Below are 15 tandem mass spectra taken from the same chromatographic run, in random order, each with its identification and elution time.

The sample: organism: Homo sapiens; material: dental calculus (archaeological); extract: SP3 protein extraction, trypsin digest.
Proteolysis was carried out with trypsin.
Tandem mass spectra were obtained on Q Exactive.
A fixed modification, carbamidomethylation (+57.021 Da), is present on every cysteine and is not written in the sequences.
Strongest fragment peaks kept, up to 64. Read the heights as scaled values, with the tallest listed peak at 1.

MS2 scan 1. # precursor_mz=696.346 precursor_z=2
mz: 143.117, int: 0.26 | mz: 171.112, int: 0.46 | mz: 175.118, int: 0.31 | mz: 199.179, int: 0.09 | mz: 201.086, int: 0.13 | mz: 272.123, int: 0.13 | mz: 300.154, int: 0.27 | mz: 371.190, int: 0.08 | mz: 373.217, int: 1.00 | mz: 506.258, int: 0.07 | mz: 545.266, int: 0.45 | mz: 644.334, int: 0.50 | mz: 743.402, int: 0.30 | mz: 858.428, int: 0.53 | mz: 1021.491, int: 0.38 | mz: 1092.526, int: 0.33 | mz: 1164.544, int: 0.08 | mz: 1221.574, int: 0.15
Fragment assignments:
m/z 175.118: y1
m/z 373.217: y3
m/z 545.266: y5
m/z 644.334: y6
m/z 743.402: y7
m/z 858.428: y8
m/z 1021.491: y9
m/z 1092.526: y10
m/z 1221.574: y11
m/z 171.112: b2
m/z 300.154: b3
m/z 371.190: b4
m/z 143.117: a2
m/z 201.086: AE internal
m/z 272.123: AEA internal
Proposed sequence: VAEAYDVVGDPTR
Reliability: 99%
Retention time: 33.5 min

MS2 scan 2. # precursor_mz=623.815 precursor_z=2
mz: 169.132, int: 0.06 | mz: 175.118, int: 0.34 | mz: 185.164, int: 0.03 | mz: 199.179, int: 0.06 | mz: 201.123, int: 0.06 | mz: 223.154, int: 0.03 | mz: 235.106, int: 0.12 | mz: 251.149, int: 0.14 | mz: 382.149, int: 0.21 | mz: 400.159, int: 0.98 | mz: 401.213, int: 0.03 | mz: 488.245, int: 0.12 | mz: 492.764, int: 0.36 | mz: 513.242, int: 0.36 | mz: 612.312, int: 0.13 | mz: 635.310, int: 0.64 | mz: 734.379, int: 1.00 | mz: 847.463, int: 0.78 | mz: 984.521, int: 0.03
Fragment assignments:
m/z 175.118: y1
m/z 401.213: y3
m/z 488.245: y4
m/z 635.310: y5
m/z 734.379: y6
m/z 847.463: y7
m/z 984.521: y8
m/z 492.764: y8(2+)
m/z 400.159: b3
m/z 513.242: b4
m/z 612.312: b5
m/z 382.149: b3-H2O
m/z 235.106: a2
m/z 223.154: HL-CO internal
m/z 251.149: HL internal
Proposed sequence: DFHLVFSPER
Reliability: 99%
Retention time: 53.9 min

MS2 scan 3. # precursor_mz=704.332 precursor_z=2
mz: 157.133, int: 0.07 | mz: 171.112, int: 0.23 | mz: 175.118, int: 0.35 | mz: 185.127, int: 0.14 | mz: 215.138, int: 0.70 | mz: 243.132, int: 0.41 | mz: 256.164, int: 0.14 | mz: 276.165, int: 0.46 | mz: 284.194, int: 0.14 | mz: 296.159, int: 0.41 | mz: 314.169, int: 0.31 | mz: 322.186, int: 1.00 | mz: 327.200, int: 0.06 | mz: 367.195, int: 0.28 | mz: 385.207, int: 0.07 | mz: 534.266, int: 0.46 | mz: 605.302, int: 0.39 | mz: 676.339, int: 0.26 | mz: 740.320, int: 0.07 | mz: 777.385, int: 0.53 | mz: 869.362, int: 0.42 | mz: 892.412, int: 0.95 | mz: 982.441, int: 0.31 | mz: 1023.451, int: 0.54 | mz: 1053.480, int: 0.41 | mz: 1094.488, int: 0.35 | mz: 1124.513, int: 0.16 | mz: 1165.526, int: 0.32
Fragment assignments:
m/z 175.118: y1
m/z 322.186: y2
m/z 534.266: y4
m/z 605.302: y5
m/z 676.339: y6
m/z 777.385: y7
m/z 892.412: y8
m/z 1023.451: y9
m/z 1094.488: y10
m/z 1165.526: y11
m/z 243.132: b2
m/z 314.169: b3
m/z 385.207: b4
m/z 296.159: b3-H2O
m/z 367.195: b4-H2O
m/z 215.138: a2
m/z 157.133: LA-CO internal
m/z 185.127: LA internal
m/z 256.164: LAA internal
Proposed sequence: ELAAMDTAAPDFR
Reliability: 99%
Retention time: 45.5 min

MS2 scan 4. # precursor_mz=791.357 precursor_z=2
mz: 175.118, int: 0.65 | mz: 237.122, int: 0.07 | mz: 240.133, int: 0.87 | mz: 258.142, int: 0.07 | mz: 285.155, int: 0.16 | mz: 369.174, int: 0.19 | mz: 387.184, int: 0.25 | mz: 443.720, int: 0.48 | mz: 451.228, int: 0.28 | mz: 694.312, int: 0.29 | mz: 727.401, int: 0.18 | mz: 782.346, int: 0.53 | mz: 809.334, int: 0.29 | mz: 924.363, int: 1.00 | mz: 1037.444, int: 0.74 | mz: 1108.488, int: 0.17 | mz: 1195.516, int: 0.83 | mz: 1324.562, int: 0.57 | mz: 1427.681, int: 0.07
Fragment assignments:
m/z 175.118: y1
m/z 451.228: y3
m/z 694.312: y5
m/z 809.334: y6
m/z 924.363: y7
m/z 1037.444: y8
m/z 1108.488: y9
m/z 1195.516: y10
m/z 1324.562: y11
m/z 258.142: b2
m/z 387.184: b3
m/z 240.133: b2-H2O
m/z 369.174: b3-H2O
m/z 782.346: parent-H2O(2+)
Proposed sequence: EKESAIDDQDFER
Reliability: 99%
Retention time: 22.7 min

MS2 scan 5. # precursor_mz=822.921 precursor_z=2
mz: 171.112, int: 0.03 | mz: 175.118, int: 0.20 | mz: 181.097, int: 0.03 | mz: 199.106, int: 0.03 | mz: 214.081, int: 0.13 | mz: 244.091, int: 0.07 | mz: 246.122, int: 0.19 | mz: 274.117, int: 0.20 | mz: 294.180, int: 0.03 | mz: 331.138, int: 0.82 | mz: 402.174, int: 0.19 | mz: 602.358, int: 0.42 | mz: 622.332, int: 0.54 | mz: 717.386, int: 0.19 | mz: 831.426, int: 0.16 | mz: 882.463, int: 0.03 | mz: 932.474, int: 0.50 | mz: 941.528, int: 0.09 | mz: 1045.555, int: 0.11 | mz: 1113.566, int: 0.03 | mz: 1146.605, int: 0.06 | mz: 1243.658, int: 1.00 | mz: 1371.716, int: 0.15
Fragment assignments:
m/z 175.118: y1
m/z 602.358: y6
m/z 717.386: y7
m/z 831.426: y8
m/z 932.474: y9
m/z 1045.555: y10
m/z 1146.605: y11
m/z 1243.658: y12
m/z 622.332: y12(2+)
m/z 1371.716: y14
m/z 274.117: b2
m/z 331.138: b3
m/z 402.174: b4
m/z 246.122: a2
m/z 171.112: PT-CO internal
m/z 181.097: PT-H2O internal
m/z 199.106: PT internal
Proposed sequence: SWGAPTITNDGVSIAR
Reliability: 99%
Retention time: 50.8 min

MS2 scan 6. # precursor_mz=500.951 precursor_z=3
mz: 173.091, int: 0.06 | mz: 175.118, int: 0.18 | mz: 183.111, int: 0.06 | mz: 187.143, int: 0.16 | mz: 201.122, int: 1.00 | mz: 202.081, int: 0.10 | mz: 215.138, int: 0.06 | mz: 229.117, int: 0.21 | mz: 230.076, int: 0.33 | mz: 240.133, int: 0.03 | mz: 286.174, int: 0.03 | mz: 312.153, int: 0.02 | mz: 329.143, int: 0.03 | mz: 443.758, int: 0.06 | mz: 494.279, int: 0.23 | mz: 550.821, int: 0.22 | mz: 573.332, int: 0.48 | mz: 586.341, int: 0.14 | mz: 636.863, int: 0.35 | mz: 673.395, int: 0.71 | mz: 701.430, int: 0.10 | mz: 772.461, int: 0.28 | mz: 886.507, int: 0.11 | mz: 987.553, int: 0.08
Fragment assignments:
m/z 175.118: y1
m/z 573.332: y5
m/z 701.430: y6
m/z 886.507: y8
m/z 443.758: y8(2+)
m/z 987.553: y9
m/z 494.279: y9(2+)
m/z 550.821: y10(2+)
m/z 586.341: y11(2+)
m/z 636.863: y12(2+)
m/z 229.117: b2
m/z 312.153: b3-H2O
m/z 201.122: a2
m/z 173.091: TA internal
m/z 187.143: LT-CO internal
m/z 215.138: LT internal
m/z 286.174: LTA internal
Proposed sequence: DLTAITGQKPVTTR
Reliability: 99%
Retention time: 31.8 min

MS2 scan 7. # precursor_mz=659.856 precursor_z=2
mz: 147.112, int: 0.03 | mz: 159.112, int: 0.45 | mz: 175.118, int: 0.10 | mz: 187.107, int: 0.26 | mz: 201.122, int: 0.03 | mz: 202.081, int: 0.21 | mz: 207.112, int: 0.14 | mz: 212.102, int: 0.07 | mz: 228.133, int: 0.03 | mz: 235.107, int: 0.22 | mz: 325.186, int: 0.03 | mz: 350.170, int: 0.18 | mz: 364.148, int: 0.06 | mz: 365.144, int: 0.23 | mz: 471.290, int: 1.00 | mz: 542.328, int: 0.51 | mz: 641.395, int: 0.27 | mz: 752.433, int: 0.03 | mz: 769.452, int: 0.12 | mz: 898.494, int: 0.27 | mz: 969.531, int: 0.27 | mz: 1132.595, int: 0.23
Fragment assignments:
m/z 147.112: y1
m/z 471.290: y4
m/z 542.328: y5
m/z 641.395: y6
m/z 769.452: y7
m/z 898.494: y8
m/z 969.531: y9
m/z 1132.595: y10
m/z 187.107: b2
m/z 350.170: b3
m/z 752.433: y7-NH3
m/z 159.112: a2
m/z 207.112: YA-CO internal
m/z 212.102: PN internal
m/z 228.133: QV internal
m/z 235.107: YA internal
m/z 325.186: PNL internal
m/z 364.148: YAE internal
Proposed sequence: SVYAEQVAPNLK
Reliability: 99%
Retention time: 34.2 min

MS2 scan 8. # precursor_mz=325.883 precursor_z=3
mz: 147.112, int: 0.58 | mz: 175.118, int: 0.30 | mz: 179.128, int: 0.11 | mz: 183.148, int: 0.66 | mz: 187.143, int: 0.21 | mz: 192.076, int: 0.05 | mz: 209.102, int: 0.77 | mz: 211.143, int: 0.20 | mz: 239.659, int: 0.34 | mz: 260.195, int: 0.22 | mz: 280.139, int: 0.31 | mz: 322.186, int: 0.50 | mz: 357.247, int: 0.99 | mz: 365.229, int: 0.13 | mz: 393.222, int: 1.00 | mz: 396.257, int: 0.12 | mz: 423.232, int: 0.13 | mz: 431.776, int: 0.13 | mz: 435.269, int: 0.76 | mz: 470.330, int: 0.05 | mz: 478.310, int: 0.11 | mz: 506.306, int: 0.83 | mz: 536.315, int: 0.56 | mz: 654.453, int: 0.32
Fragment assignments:
m/z 147.112: y1
m/z 260.195: y2
m/z 357.247: y3
m/z 179.128: y3(2+)
m/z 470.330: y4
m/z 654.453: y6
m/z 396.257: y7(2+)
m/z 431.776: y8(2+)
m/z 322.186: b3
m/z 393.222: b4
m/z 506.306: b5
m/z 365.229: a4
m/z 478.310: a5
m/z 183.148: LP-CO internal
m/z 209.102: AH internal
m/z 211.143: LP internal
m/z 280.139: AHA internal
m/z 435.269: HAIL internal
Proposed sequence: IAHAILPIK
Reliability: 99%
Retention time: 34.9 min

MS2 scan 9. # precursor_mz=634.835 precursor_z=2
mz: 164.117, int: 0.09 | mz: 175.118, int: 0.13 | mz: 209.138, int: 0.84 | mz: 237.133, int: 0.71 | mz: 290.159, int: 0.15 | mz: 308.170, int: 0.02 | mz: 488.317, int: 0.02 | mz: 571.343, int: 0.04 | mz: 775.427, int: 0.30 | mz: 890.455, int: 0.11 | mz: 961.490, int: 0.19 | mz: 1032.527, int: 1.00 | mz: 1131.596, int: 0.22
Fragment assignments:
m/z 175.118: y1
m/z 488.317: y4
m/z 775.427: y7
m/z 890.455: y8
m/z 961.490: y9
m/z 1032.527: y10
m/z 1131.596: y11
m/z 237.133: b2
m/z 308.170: b3
m/z 290.159: b3-H2O
m/z 209.138: a2
Proposed sequence: HVAADGTETVLR
Reliability: 99%
Retention time: 19.8 min

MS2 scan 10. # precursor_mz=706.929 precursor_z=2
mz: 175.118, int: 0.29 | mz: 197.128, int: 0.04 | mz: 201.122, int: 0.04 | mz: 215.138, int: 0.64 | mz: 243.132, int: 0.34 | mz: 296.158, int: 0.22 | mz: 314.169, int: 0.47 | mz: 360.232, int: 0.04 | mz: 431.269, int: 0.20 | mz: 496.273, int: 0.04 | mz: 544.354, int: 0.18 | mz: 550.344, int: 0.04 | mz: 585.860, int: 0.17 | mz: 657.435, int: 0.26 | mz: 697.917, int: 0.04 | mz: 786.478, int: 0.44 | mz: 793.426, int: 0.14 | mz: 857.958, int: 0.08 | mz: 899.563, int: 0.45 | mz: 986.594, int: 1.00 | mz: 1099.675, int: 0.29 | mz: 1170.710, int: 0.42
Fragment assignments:
m/z 175.118: y1
m/z 360.232: y3
m/z 431.269: y4
m/z 544.354: y5
m/z 657.435: y6
m/z 786.478: y7
m/z 899.563: y8
m/z 986.594: y9
m/z 1099.675: y10
m/z 550.344: y10(2+)
m/z 1170.710: y11
m/z 585.860: y11(2+)
m/z 243.132: b2
m/z 314.169: b3
m/z 296.158: b3-H2O
m/z 496.273: b5-H2O
m/z 215.138: a2
m/z 697.917: parent-H2O(2+)
m/z 201.122: LS internal
Proposed sequence: EIALSLELLAGKR
Reliability: 99%
Retention time: 62.6 min

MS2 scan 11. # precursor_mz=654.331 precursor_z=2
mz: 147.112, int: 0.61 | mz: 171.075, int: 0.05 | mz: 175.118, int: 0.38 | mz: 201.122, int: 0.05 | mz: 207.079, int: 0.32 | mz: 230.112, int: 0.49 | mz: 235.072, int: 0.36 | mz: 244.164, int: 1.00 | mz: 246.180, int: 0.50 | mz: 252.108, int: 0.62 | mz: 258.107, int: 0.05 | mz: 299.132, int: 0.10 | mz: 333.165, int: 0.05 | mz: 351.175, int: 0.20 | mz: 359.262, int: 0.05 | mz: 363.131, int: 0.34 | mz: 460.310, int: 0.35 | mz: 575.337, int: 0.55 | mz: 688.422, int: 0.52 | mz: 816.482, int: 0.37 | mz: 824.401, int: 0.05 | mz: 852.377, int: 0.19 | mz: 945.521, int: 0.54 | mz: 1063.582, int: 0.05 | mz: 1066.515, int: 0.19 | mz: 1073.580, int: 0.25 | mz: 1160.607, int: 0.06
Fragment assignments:
m/z 147.112: y1
m/z 246.180: y2
m/z 359.262: y3
m/z 460.310: y4
m/z 575.337: y5
m/z 688.422: y6
m/z 816.482: y7
m/z 945.521: y8
m/z 1073.580: y9
m/z 1160.607: y10
m/z 235.072: b2
m/z 363.131: b3
m/z 171.075: b2-CH4SO
m/z 299.132: b3-CH4SO
m/z 207.079: a2
m/z 230.112: QE-CO internal
m/z 258.107: QE internal
Proposed sequence: M[Oxidation]SQEQIDTIVK
Reliability: 99%
Retention time: 30.1 min

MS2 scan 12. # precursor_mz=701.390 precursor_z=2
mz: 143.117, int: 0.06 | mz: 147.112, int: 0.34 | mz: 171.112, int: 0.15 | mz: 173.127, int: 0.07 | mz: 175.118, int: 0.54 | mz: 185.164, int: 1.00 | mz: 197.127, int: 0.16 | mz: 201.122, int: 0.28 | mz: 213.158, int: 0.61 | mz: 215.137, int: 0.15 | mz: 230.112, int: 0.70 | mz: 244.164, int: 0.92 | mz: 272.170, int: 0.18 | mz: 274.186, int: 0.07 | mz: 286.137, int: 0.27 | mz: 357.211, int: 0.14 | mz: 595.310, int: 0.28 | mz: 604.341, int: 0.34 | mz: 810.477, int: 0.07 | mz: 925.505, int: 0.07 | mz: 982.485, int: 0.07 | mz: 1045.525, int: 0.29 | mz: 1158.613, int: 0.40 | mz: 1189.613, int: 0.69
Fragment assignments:
m/z 147.112: y1
m/z 244.164: y2
m/z 810.477: y7
m/z 925.505: y8
m/z 1189.613: y10
m/z 595.310: y10(2+)
m/z 213.158: b2
m/z 1045.525: b9
m/z 1158.613: b10
m/z 185.164: a2
m/z 173.127: VT-CO internal
m/z 201.122: VT internal
Proposed sequence: LVTYDARPELPK
Reliability: 99%
Retention time: 34.5 min

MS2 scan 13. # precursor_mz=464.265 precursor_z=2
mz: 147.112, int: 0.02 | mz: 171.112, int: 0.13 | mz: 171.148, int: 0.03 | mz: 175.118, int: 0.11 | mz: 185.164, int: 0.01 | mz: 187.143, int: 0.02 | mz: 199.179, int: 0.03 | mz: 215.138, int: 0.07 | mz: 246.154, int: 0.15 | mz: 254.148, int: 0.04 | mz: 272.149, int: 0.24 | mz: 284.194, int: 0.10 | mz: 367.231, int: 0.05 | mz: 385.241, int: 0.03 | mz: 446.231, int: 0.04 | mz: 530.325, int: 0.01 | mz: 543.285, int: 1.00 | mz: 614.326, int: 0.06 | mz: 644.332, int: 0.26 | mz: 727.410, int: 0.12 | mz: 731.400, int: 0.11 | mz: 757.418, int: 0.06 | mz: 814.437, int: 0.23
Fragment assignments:
m/z 175.118: y1
m/z 246.154: y2
m/z 446.231: y4
m/z 543.285: y5
m/z 272.149: y5(2+)
m/z 644.332: y6
m/z 757.418: y7
m/z 814.437: y8
m/z 171.112: b2
m/z 284.194: b3
m/z 385.241: b4
m/z 367.231: b4-H2O
m/z 187.143: LT-CO internal
m/z 215.138: LT internal
Proposed sequence: LGLTPAEAR
Reliability: 99%
Retention time: 27.1 min

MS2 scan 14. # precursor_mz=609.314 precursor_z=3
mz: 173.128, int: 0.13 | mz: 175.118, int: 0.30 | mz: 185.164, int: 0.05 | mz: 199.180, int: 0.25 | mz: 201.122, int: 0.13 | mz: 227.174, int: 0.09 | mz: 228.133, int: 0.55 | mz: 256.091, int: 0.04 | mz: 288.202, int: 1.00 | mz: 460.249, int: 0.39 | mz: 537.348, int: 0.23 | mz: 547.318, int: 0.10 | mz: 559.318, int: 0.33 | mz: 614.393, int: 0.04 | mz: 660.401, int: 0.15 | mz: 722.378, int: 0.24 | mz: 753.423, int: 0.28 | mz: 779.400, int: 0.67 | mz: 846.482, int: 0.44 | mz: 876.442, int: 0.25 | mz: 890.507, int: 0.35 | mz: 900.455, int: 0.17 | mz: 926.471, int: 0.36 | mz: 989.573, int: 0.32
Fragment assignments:
m/z 175.118: y1
m/z 288.202: y2
m/z 460.249: y4
m/z 559.318: y5
m/z 722.378: y6
m/z 779.400: y7
m/z 926.471: y8
m/z 537.348: b5
m/z 753.423: b7
m/z 900.455: b8
m/z 173.128: LS-CO internal
m/z 201.122: LS internal
Proposed sequence: ARVPLSEM[Oxidation]FGYVGDLR
Reliability: 99%
Retention time: 53.1 min

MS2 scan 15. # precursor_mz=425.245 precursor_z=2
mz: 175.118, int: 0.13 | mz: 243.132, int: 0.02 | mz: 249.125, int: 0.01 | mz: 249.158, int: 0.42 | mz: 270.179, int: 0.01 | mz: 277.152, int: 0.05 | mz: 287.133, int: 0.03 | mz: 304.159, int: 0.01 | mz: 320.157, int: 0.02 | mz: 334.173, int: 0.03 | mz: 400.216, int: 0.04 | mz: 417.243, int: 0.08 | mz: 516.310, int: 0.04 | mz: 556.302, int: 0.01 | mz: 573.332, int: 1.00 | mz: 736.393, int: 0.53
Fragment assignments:
m/z 175.118: y1
m/z 304.159: y2
m/z 417.243: y3
m/z 516.310: y4
m/z 573.332: y5
m/z 736.393: y6
m/z 277.152: b2
m/z 334.173: b3
m/z 287.133: y2-NH3
m/z 400.216: y3-NH3
m/z 556.302: y5-NH3
m/z 249.158: a2
m/z 243.132: LE internal
m/z 270.179: GVL internal
m/z 320.157: YGV internal
Proposed sequence: IYGVLER
Reliability: 98%
Retention time: 32.7 min